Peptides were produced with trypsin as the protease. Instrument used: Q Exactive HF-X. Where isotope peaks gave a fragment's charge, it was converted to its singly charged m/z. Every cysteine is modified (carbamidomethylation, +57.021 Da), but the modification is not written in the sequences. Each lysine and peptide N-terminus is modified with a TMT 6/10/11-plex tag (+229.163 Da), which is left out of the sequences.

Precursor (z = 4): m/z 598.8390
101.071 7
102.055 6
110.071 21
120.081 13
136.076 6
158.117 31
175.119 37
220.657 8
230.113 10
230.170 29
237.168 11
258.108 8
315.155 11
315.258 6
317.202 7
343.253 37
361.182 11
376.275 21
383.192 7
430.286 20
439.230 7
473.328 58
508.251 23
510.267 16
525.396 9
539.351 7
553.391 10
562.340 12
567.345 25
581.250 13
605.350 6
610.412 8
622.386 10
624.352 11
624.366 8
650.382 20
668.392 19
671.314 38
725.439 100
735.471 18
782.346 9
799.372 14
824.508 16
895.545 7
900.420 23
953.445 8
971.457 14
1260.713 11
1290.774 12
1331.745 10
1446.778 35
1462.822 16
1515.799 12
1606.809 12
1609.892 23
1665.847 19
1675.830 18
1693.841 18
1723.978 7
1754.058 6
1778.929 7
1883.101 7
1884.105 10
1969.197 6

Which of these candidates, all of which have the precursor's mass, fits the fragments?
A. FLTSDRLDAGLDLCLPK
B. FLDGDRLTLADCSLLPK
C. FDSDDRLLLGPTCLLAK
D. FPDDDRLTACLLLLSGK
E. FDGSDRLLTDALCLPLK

Option B, FLDGDRLTLADCSLLPK. b and y ions matched in the spectrum: 3 for A, 9 for B, 2 for C, 2 for D and 2 for E.

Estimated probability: 0.98
Marked peaks: imm. F at 120.081, whole tag at 230.170, y2^2 at 237.168, y1 at 376.275, y2 at 473.328, b3 at 605.350, b9 at 1260.713, b10 at 1331.745, b11 at 1446.778, b12 at 1606.809, a13 at 1665.847, b13-H2O at 1675.830, b13 at 1693.841